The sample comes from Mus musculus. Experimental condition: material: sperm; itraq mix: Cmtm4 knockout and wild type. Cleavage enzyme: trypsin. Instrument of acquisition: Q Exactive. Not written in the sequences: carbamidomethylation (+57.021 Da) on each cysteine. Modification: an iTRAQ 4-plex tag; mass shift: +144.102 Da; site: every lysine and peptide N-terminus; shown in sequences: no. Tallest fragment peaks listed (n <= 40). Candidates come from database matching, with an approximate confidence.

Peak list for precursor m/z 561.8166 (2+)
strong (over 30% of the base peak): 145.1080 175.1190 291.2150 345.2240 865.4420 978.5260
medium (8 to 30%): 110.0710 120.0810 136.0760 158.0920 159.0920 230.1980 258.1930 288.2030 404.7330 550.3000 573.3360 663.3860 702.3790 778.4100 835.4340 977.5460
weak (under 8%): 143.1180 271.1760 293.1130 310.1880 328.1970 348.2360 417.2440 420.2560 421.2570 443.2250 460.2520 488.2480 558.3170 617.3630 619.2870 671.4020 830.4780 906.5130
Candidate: LYELDGLR
Assignment confidence: 0.99
Runners-up: n/a
Modifications: only the fixed ones | Calculated mass: 1121.6203 Da | Cleavages seen: 7 of 7 | Source protein: Ubiquitin carboxyl-terminal hydrolase isozyme L5 (Uchl5, Q9WUP7) | Position in protein: 175-182 | Taxon: Mus musculus | Precursor neutral mass: 1121.619 Da | Residues the ladder does not order: none
Fragment assignments: 136.0760: Imm-Y, 145.1080: cleaved tag, 158.0920: y1-NH3, 175.1190: y1, 230.1980: a1, 258.1930: b1, 271.1760: y2-NH3, 288.2030: y2, 293.1130: YE internal, 328.1970: y3-NH3, 345.2240: y3, 421.2570: b2, 443.2250: y4-NH3, 460.2520: y4, 550.3000: b3, 573.3360: y5, 663.3860: b4, 702.3790: y6, 778.4100: b5, 835.4340: b6, 865.4420: y7